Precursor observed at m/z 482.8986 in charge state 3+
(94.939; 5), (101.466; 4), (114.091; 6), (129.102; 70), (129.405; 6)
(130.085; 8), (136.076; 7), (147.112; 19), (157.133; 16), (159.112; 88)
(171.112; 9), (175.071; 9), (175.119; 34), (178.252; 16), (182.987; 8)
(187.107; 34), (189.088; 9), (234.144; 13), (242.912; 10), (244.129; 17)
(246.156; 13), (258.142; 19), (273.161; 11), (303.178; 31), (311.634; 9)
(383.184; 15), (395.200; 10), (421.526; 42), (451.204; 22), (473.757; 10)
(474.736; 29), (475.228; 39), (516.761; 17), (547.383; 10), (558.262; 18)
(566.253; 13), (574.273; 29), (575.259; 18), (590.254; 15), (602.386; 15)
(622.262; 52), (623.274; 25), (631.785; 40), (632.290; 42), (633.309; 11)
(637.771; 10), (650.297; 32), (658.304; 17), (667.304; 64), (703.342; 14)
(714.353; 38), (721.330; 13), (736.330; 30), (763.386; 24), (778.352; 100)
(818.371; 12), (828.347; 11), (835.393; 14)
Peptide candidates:
1) IAN[+0.9840]DKDDEVRDR - 99%
Mods: deamidation on N3
Formula: C57H95N19O25
Precursor error: -0.5 ppm
Bond coverage: 7 of 11
Residues the ladder does not order: K5-D6, D7-E8, V9-D11
Matched peaks:
ion	m/z
y1	175.12
y4++	273.16
y6++	395.20
y8++	516.76
y9++	574.27
y9+++	383.18
y10++	631.79
y10+++	421.53
y11++	667.30
b6	658.30
y10-NH3++	623.27
a2	157.13
y10++ M+1	632.29

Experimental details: The peptides result from digestion with trypsin. These are HCD spectra.